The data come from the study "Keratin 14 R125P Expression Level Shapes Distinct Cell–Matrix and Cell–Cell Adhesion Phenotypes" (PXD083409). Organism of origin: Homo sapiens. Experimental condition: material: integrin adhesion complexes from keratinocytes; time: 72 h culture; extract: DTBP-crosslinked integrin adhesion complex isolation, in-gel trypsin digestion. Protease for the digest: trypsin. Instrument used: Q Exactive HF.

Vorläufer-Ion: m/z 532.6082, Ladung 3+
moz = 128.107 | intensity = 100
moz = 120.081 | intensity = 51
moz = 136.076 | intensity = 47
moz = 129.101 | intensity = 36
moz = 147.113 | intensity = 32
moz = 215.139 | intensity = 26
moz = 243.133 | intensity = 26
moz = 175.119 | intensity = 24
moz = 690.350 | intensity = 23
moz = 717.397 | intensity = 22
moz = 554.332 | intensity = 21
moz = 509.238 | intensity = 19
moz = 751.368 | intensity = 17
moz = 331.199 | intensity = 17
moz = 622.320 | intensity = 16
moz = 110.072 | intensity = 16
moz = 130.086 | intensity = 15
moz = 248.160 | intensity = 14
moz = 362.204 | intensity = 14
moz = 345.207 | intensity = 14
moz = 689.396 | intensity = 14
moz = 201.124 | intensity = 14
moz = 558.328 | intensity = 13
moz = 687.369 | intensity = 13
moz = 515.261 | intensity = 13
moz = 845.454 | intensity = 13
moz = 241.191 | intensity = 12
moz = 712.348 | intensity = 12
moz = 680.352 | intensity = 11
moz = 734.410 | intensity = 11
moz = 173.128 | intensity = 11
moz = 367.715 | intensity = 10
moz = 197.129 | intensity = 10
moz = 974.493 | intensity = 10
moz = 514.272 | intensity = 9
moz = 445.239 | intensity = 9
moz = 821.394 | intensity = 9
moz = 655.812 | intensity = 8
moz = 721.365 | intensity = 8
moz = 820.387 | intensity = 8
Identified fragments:
mz,ion
128.107,a1
129.101,y1-H2O
130.086,y1-NH3
136.076,imm. Y
147.113,y1
215.139,internal EL-CO
241.191,a2
243.133,internal EL
248.160,y2
362.204,y3
445.239,y4-CH4SO
509.238,y4
554.332,b4
558.328,y5-CH4SO
622.320,y5
655.812,y10-NH3(2+)
687.369,y6-CH4SO
689.396,a5
712.348,y11-NH3(2+)
717.397,b5
751.368,y6
845.454,b6
974.493,b7
Top candidate: (+42.01)-LLREYQELM(+15.99)NTK
Certainty: 80%
Could also be: none found